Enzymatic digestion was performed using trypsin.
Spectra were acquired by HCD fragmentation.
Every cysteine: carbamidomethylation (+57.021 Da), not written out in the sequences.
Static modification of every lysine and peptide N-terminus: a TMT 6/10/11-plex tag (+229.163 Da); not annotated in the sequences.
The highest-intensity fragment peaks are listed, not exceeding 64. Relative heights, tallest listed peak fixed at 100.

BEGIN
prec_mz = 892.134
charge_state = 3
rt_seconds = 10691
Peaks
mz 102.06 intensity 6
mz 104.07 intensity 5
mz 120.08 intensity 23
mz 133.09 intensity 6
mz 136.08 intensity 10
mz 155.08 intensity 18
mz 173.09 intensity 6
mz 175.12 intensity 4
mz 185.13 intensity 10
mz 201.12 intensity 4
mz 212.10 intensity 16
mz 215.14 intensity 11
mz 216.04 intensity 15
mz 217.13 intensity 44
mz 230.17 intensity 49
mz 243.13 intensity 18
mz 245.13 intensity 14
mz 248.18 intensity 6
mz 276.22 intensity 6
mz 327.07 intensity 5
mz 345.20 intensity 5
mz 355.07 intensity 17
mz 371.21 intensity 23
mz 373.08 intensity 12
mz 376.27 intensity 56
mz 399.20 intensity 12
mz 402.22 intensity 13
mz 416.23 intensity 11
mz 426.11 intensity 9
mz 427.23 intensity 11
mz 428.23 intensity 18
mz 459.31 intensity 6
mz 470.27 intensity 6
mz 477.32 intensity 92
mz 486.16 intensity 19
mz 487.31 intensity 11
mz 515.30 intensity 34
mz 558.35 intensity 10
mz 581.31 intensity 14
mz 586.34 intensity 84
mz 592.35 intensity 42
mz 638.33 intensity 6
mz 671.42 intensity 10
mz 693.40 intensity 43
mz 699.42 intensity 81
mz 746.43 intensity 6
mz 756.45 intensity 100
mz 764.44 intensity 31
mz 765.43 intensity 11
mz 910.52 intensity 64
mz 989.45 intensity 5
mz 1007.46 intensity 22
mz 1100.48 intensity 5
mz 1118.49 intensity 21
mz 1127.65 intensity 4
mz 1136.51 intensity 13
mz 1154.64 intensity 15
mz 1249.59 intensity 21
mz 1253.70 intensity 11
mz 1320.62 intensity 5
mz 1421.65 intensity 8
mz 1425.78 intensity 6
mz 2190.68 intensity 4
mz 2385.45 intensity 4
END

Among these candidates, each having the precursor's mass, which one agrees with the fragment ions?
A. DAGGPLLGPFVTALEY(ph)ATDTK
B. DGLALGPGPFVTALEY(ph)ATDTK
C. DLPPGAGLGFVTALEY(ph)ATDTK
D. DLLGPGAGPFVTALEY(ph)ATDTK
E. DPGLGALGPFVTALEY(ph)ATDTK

DGLALGPGPFVTALEY(ph)ATDTK, candidate B.

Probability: 99%
Marked peaks:
mz,ion
376.27,y1
477.32,y2
592.35,y3
693.40,y4
764.44,y5
1007.46,y6
1136.51,y7
1249.59,y8
1320.62,y9
1421.65,y10
345.20,b1
402.22,b2
515.30,b3
586.34,b4
699.42,b5
756.45,b6
910.52,b8
1154.64,b10
1253.70,b11
1425.78,b13
459.31,y2-18
746.43,y5-18
989.45,y6-18
1118.49,y7-18
487.31,a3
558.35,a4
671.42,a5
155.08,int GP
173.09,int TA
185.13,int LA
201.12,int VT
212.10,int GPG
215.14,int LE-28
217.13,int PF-28
243.13,int LE
245.13,int PF
355.07,int EY(ph)-18
373.08,int EY(ph)
399.20,int PGPF
486.16,int LEY(ph)
102.06,imm E
120.08,imm F
136.08,imm Y
216.04,imm Y(ph)
230.17,cleaved tag